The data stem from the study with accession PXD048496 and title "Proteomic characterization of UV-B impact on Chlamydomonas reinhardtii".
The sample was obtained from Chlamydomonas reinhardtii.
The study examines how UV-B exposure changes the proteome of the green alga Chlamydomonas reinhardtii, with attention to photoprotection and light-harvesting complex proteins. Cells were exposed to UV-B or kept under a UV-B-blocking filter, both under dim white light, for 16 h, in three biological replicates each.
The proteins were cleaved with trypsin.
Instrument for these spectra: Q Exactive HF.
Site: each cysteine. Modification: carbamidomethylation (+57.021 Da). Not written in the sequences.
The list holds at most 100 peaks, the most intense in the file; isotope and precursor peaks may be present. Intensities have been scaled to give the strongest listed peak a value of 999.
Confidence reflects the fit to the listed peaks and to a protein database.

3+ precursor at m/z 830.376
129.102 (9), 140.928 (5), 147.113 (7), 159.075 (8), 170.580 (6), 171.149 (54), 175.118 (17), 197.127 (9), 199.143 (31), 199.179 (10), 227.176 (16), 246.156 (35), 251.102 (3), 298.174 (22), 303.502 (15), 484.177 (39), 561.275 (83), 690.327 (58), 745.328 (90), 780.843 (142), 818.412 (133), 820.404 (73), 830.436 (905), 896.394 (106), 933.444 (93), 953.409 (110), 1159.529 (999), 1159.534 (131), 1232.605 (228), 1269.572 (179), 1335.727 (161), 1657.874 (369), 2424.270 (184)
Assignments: y_1 = 175.118, y_2 = 246.156, y_4 = 561.275, y_6 = 818.412, y_7 = 933.444, y_9 = 1159.534, y_12 2+ = 745.328, y_13 2+ = 780.843, b_2 = 199.143, y_10-H2O = 1269.572, a_2 = 171.149
Potential peptides:
1) VVTGNNNETASDQPEDKEWEAR	very likely, 90%
Modified residues: none; Matched intensity: 23%; Backbone bonds with an ion: 9 of 21; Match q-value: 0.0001; Protein: Protein kinase domain-containing protein (CHLRE_16g649100v5, A0A2K3CSP4); Residues whose order the peaks leave open: T3-T9, S11-Q13, P14-E15, K17-E18, W19-E20